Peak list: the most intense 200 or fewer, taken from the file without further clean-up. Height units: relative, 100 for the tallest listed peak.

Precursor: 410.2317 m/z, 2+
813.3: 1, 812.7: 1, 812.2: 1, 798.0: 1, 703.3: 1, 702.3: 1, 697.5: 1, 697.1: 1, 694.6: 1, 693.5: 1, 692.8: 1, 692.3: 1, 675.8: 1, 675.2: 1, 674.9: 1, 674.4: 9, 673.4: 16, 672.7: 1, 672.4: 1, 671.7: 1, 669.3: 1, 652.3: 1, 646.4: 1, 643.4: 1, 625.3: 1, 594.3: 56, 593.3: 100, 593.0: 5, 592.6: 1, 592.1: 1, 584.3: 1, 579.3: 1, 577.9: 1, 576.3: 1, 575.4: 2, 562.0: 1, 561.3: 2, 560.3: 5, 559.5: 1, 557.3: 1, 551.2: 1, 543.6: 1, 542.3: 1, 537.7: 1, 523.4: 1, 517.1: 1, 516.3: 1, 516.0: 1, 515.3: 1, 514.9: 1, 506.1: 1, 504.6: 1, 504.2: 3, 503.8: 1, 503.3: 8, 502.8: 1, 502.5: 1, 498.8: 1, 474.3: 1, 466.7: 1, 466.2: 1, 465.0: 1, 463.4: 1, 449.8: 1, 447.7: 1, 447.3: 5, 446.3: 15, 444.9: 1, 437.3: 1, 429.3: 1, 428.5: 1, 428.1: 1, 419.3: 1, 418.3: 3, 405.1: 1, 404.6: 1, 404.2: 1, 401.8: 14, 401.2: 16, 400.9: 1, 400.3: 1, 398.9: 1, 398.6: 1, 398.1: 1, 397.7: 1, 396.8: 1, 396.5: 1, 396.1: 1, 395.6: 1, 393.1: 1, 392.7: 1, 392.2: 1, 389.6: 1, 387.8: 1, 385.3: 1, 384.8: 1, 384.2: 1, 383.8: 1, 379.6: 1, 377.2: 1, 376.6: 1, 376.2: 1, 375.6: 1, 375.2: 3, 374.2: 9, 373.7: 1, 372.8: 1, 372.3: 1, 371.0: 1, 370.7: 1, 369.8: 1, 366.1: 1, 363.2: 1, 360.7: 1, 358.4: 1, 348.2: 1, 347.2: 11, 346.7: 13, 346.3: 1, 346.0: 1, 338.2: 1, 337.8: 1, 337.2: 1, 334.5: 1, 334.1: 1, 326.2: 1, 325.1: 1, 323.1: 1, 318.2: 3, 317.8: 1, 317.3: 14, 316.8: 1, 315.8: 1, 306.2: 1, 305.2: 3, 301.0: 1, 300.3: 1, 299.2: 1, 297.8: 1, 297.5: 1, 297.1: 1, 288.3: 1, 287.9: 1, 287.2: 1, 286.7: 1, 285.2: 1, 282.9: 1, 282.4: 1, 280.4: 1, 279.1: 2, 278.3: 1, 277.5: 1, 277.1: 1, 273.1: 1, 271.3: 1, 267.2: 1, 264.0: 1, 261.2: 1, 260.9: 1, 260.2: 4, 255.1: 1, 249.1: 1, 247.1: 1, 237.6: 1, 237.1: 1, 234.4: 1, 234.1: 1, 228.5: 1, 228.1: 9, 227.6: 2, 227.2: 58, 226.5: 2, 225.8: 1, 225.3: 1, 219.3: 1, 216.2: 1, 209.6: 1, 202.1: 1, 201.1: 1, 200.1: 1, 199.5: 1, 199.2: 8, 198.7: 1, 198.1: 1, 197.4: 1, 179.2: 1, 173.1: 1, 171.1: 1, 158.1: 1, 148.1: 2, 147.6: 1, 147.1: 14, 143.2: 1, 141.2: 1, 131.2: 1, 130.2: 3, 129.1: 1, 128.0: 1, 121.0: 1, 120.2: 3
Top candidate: [+27.9949]-VVFEGLK, 0.85; or something else, 0.15
PTMs: formylation on the N-terminus | Theoretical neutral mass: 818.4538 Da | Precursor error: -6.0 ppm | Bond coverage: 6 of 6 | Taxon: Prymnesium parvum | Neutral mass: 818.449 Da
Fragment ions: y1 (147.1); y2 (260.2); y3 (317.3); y4 (446.3); y5 (593.3); y6²⁺ (346.7); b2 (227.2); b3 (374.2); b4 (503.3); b5 (560.3); b6 (673.4); y1-NH3 (130.2); a2 (199.2); precursor-H2O²⁺ (401.2); F immonium (120.2); b3 iso1 (375.2); y4 iso1 (447.3); b5 iso1 (561.3)

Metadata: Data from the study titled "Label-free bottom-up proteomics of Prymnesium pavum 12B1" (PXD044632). Sample from Prymnesium parvum. Sample details: strain: 12B1; material: lyophilized cell pellet; extract: tryptic peptides (urea/SDS lysate). Digestion: trypsin. Spectra were recorded on Orbitrap Fusion using CID fragmentation. Expect fragment mass errors of up to 0.5 m/z.